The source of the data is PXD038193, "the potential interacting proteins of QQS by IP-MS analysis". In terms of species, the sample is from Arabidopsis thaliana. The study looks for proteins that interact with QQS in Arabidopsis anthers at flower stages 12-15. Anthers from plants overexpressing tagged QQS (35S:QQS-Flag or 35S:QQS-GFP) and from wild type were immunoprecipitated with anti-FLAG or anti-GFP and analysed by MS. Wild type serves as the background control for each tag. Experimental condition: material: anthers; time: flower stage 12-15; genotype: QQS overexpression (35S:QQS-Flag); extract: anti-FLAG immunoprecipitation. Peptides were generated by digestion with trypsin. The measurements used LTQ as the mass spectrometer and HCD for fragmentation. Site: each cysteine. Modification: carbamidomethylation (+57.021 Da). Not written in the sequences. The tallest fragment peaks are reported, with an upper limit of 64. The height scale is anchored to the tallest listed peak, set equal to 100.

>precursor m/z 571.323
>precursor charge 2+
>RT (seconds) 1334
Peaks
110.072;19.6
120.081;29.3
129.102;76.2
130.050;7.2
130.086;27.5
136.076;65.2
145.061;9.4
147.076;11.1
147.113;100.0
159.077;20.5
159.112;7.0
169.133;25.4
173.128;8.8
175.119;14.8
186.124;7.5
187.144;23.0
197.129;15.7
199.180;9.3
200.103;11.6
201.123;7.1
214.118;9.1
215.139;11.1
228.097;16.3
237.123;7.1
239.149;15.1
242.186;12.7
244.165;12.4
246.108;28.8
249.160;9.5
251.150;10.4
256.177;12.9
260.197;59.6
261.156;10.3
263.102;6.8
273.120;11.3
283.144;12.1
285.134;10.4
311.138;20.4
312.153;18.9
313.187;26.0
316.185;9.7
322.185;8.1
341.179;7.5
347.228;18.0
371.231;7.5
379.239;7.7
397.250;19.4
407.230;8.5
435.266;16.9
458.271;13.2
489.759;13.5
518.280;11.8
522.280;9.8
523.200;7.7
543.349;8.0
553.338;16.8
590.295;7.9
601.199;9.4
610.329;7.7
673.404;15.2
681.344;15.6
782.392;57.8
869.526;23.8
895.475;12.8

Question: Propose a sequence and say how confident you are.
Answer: TGNPVYLHIK - 0.99

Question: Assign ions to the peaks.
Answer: {"147.113": "y1", "129.102": "y1-H2O", "136.076": "immonium Y", "260.197": "y2", "130.086": "y1-NH3", "869.526": "y7", "159.077": "b2", "110.072": "immonium H", "435.266": "y7^2+", "673.404": "y5", "489.759": "b9-NH3^2+", "242.186": "y2-H2O", "273.120": "b3"}

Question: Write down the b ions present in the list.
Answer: b2 and b3.

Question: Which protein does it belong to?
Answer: Ubiquitin carboxyl-terminal hydrolase 14 (UBP14, Q8L6Y1), residues 60 to 69 (other genes whose proteins hold it: 3).